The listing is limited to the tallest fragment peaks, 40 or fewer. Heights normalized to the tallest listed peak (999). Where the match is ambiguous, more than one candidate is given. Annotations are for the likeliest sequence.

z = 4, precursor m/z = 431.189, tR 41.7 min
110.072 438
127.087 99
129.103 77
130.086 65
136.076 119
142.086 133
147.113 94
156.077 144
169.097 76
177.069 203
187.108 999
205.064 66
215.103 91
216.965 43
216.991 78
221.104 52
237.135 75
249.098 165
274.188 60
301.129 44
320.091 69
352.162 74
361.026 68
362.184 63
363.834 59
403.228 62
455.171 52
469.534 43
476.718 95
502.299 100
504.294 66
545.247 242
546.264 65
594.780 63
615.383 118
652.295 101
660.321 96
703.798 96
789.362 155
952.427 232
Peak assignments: 156.077 (y_1), 660.321 (y_5), 789.362 (y_6), 952.427 (y_7), 476.718 (y_7++), 545.247 (y_8++), 363.834 (y_8+++), 594.780 (y_9++), 652.295 (y_10++), 703.798 (y_11++), 469.534 (y_11+++), 215.103 (b_2), 187.108 (a_2), 177.069 (internal TC-CO), 205.064 (internal TC), 237.135 (internal VH), 301.129 (internal HY), 320.091 (internal TCD), 352.162 (internal DVH), 455.171 (internal CDVH), 110.072 (immonium H), 136.076 (immonium Y)
ID: DVTCDVHYENYRAH
Probability: 99%
Other candidates: none close
Intensity explained: 71%; Bond coverage: 9 of 13; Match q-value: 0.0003; Precursor neutral mass: 1720.727 Da; Termini: one end was not made by the enzyme; Order not shown by the fragments: D1-V2, N10-A13

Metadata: The sample was obtained from Mus musculus. The sample: strain: C57BL/10J; extract: SDS lysate, MED FASP LysC and trypsin digest. Enzyme used for proteolysis: trypsin. The fragmentation method was HCD, and the measurements were made on Q Exactive HF.